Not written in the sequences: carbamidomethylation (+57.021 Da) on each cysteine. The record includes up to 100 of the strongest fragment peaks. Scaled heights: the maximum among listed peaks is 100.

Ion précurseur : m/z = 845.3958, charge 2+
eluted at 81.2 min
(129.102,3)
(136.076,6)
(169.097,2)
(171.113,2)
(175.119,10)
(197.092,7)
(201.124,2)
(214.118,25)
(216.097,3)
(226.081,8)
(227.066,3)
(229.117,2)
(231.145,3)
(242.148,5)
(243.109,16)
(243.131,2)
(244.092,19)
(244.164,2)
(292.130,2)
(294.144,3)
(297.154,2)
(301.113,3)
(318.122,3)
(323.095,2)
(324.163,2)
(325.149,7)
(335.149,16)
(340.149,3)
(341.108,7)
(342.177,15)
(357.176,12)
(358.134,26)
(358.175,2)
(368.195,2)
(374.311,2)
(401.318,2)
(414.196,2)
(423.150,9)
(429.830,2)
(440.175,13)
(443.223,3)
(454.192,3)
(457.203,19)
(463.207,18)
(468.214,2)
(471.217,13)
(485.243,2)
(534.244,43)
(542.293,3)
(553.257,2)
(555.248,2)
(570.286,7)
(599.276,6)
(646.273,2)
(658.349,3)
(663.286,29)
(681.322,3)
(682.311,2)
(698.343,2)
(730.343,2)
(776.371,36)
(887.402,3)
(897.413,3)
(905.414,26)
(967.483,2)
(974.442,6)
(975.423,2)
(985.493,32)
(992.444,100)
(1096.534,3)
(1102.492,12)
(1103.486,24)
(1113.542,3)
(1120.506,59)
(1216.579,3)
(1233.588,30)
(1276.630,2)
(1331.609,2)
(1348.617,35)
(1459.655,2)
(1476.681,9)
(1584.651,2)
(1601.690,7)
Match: VNQDLQSELEAQCR (0.99)
Mods: only the fixed ones | Elemental formula: C67H112N22O27S | Theoretical neutral mass: 1688.7788 Da | Intensity explained: 81% | Bonds covered: 12 of 13
Fragment annotation:
175.119: y1
197.092: b2-NH3
201.124: int DL-CO
214.118: b2
216.097: int QS
229.117: int DL
242.148: int LQ
243.109: int NQ
243.131: int EL
244.092: int QD
318.122: y2-NH3
324.163: b3-H2O
325.149: b3-NH3
335.149: y2
342.177: b3
357.176: int QDL
358.134: int NQD
440.175: b4-NH3
457.203: b4
463.207: y3
471.217: int NQDL
534.244: y4
542.293: a5
553.257: b5-NH3
570.286: b5
663.286: y5
681.322: b6-NH3
698.343: b6
776.371: y6
887.402: y7-H2O
905.414: y7
974.442: y8-H2O
975.423: y8-NH3
992.444: y8
1102.492: y9-H2O
1103.486: y9-NH3
1120.506: y9
1233.588: y10
1348.617: y11
1459.655: y12-NH3
1476.681: y12

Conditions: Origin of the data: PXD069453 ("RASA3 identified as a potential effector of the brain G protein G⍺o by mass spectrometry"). The sample was taken from Mus musculus. Digestion enzyme: trypsin. Mass spectrometer used: Q Exactive Plus.